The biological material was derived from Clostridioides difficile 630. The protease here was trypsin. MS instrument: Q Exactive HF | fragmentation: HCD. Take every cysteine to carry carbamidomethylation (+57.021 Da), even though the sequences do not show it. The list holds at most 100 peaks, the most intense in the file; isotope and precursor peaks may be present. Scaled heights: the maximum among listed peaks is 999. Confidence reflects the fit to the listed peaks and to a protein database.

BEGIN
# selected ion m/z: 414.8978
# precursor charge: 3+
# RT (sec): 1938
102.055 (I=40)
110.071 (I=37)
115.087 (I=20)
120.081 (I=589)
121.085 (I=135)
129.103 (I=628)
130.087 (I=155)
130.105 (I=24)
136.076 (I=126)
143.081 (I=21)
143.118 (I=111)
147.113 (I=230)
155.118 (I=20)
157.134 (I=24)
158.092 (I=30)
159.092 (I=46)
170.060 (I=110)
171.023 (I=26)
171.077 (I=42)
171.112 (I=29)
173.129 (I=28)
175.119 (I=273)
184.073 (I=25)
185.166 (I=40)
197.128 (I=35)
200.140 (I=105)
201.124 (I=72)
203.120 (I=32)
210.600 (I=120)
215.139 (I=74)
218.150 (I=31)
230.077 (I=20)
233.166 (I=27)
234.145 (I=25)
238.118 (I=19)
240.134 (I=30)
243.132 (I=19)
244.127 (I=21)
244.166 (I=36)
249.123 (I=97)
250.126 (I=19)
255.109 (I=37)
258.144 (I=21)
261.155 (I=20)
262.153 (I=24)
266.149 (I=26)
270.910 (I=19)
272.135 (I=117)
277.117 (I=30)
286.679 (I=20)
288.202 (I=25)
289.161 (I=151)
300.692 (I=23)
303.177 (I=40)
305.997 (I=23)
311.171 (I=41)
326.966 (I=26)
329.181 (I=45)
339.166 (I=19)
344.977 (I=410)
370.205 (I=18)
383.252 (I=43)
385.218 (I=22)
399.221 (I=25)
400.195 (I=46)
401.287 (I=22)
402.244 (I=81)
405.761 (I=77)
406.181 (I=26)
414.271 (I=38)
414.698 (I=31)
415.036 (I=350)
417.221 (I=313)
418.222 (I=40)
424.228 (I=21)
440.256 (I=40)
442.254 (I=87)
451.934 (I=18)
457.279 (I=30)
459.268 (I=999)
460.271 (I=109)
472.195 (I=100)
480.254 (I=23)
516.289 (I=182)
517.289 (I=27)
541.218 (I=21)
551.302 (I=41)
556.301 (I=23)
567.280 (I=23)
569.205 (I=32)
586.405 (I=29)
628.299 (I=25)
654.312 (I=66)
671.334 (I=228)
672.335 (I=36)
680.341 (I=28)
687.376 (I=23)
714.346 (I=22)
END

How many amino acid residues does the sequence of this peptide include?
11 residues long.

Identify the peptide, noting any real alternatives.
AKEINDLGINR [very high]

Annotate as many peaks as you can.
459.268 (y4), 175.119 (y1), 671.334 (b6), 289.161 (y2), 272.135 (y2-NH3), 460.271 (y4+i), 200.140 (b2), 402.244 (y3), 654.312 (b6-NH3), 329.181 (b3), 311.171 (b3-H2O), 102.055 (immonium E), 672.335 (b6+i), 158.092 (y1-NH3), 399.221 (DLGI internal), 556.301 (b5), 687.376 (y6), 385.218 (y3-NH3), 286.679 (y5²⁺)

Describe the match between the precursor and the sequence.
Calc. m/z 414.8982, error -1.0 ppm.

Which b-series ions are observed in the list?
b2, b3, b5 and b6.

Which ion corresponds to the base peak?
That peak, m/z 459.268, is y4: the last 4 residues (GINR), charge 1+.

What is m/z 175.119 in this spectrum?
The peak at m/z 175.119 is y1: the last residue (R), charge 1+.